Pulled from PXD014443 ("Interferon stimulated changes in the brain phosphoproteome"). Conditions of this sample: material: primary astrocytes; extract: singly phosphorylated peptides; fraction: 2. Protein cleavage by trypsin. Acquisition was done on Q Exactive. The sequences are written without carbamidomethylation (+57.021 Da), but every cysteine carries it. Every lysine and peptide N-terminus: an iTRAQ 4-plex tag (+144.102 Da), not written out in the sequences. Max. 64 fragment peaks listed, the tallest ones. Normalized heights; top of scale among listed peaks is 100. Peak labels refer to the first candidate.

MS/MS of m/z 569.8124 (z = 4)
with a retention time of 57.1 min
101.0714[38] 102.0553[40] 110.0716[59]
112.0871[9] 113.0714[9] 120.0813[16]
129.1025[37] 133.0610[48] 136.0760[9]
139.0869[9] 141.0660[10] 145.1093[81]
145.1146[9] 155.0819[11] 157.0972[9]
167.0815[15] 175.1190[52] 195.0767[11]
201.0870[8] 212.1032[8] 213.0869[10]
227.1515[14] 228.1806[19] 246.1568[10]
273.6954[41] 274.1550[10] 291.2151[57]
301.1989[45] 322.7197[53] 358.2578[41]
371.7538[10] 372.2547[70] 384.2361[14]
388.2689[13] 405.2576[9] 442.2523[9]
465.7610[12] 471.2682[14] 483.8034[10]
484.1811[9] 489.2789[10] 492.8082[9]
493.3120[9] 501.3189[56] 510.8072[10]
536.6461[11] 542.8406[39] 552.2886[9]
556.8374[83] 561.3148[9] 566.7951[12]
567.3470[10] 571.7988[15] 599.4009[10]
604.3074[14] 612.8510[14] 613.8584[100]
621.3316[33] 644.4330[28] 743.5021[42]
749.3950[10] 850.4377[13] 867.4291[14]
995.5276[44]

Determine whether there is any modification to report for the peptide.
No, none to report.

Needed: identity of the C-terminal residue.
N (asparagine).

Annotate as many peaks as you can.
ion	m/z
y(1) +N	133.0610
y(4) +KTD	621.3316
y(5) +Q	749.3950
y(6) +T	850.4377
b(3) +NLK	644.4330
b(3)(2+)	322.7197
b(4) +V	743.5021
b(4)(2+)	372.2547
b(7)(2+) +PSG	492.8082
b(8)(2+) +Q	556.8374
b(9)(2+) +N	613.8584
y(4)-NH3	604.3074
b(7)-H2O(2+)	483.8034
internal KTD-H2O	471.2682
internal KTD	489.2789
immonium Q	101.0714
immonium E	102.0553
cleaved tag	145.1093
b(7)(2+) 13C	493.3120

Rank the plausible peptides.
NLKVPSGQNAETQKTDN [confident]

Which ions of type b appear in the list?
b3, b4, b7, b8 and b9.